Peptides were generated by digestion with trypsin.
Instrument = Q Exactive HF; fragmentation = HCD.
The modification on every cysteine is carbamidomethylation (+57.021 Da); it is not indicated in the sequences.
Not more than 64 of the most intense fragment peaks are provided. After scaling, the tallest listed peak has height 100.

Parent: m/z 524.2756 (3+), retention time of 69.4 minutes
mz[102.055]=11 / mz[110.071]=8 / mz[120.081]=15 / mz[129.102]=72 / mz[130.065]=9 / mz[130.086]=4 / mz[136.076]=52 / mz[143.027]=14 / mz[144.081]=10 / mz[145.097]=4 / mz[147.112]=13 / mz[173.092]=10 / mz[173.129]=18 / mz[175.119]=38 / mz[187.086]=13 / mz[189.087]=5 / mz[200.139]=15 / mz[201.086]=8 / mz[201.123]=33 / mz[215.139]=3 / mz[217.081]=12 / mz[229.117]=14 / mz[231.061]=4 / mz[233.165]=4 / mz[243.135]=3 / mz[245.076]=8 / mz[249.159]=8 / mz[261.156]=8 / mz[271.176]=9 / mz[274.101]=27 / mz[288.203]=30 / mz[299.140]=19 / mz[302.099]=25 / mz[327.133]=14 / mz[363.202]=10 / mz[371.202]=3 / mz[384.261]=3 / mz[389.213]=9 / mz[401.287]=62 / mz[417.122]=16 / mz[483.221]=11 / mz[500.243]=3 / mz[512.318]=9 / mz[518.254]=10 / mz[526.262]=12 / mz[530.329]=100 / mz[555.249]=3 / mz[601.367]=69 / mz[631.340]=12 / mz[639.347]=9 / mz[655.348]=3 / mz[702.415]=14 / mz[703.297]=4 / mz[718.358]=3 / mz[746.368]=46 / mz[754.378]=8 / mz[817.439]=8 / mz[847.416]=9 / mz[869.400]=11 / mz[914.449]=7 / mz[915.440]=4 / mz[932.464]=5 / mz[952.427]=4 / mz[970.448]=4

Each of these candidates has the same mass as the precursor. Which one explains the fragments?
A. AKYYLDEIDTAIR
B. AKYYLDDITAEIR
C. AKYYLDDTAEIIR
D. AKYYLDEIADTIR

Choose C, AKYYLDDTAEIIR. The b and y ions that match come to 9 for A, 11 for B, 15 for C and 9 for D.

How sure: confident, 99%
Fragment annotation:
102.055 → imm E
136.076 → imm Y
145.097 → internal TA-CO
173.092 → internal TA
175.119 → y_1
189.087 → internal DT-CO
200.139 → b_2
201.086 → internal AE
201.123 → internal LD-CO
215.139 → internal EI-CO
217.081 → internal DT
229.117 → internal LD
231.061 → internal DD
243.135 → internal EI
271.176 → y_2-NH3
288.203 → y_2
299.140 → internal YY-CO
327.133 → internal YY
363.202 → b_3
384.261 → y_3-NH3
401.287 → y_3
512.318 → y_4-H2O
526.262 → b_4
530.329 → y_4
601.367 → y_5
639.347 → b_5
702.415 → y_6
754.378 → b_6
817.439 → y_7
869.400 → b_7
914.449 → y_8-H2O
915.440 → y_8-NH3
932.464 → y_8
970.448 → b_8